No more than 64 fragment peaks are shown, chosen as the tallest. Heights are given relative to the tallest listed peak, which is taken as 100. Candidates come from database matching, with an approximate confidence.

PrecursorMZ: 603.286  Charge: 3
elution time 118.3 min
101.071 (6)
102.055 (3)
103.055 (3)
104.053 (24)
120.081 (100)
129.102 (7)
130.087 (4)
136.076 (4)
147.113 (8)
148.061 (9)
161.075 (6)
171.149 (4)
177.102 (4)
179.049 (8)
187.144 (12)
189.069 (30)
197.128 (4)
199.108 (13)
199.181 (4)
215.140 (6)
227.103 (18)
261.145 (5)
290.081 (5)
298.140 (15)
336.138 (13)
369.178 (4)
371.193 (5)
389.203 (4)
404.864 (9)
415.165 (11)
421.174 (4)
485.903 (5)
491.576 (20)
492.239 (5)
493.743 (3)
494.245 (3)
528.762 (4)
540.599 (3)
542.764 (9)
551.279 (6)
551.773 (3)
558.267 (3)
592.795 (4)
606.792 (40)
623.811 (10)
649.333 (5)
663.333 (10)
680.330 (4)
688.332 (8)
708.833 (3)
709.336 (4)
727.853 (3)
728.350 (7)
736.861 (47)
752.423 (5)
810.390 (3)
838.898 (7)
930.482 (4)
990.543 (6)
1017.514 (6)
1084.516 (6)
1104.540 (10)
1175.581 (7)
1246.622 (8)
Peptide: MGFPEAASSFRTHQIE (confidence 0.99)
Modified residues: none; Chemical formula: C79H118N22O25S; Calculated mass: 1806.8359 Da; Explained intensity: 64%; Cleavages seen: 12 of 15; Protein match: Sterol carrier protein 2 (SCP2, P22307); Organism: Homo sapiens; Neutral mass: 1806.836 Da
Interpreted peaks: immonium Q (101.071) | immonium E (102.055) | immonium M (104.053) | immonium F (120.081) | y1 (148.061) | a2 (161.075) | b2 (189.069) | int(PE-CO) (199.108) | int(PE) (227.103) | y2 (261.145) | int(PEA) (298.140) | b3 (336.138) | int(PEAA) (369.178) | y3-H2O (371.193) | y3 (389.203) | y13^3+ (491.576) | y14^3+ (540.599) | y11^2+ (623.811) | y12^2+ (688.332) | y13-H2O^2+ (727.853) | y13-NH3^2+ (728.350) | y13^2+ (736.861) | y14^2+ (810.390) | y15^2+ (838.898) | y7 (930.482) | y8 (1017.514) | y9 (1104.540) | y10 (1175.581) | y11 (1246.622)

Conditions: Sampled organism(s): Homo sapiens. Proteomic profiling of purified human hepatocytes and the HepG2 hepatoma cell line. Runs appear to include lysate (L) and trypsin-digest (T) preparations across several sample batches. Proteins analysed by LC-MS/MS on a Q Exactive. Fragmentation technique: HCD.